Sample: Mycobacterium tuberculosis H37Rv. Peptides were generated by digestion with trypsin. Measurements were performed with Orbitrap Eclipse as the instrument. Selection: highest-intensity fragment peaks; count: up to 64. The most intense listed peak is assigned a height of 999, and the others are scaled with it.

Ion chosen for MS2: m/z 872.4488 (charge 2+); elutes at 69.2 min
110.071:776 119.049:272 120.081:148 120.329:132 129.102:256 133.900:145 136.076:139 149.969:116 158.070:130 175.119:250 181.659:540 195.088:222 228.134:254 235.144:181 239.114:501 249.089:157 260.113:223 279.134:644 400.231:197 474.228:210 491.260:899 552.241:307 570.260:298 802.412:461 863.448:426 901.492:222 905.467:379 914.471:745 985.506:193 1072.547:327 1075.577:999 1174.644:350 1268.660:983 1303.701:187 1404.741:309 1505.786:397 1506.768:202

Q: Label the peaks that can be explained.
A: 110.071 Imm-H, 175.119 y1, 239.114 b2, 474.228 y5-NH3, 491.260 y5, 552.241 b5-H2O, 570.260 b5, 863.448 p-H2O^2, 905.467 y9, 1075.577 y11, 1174.644 y12, 1303.701 y13, 1404.741 y14, 1505.786 y15

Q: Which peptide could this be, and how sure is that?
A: HTTTEVGLSIVDTSAGR (confidence 0.99)

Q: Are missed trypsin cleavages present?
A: None present.

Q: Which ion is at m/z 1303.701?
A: The ion observed at m/z 1303.701 is y13. It represents the last 13 residues (EVGLSIVDTSAGR), charge 1+.

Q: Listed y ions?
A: y1, y5, y9, y11, y12, y13, y14 and y15.

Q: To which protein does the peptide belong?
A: ESX-3 secretion-associated protein EspG3 (espG3, P9WJC7), residues 223 to 239.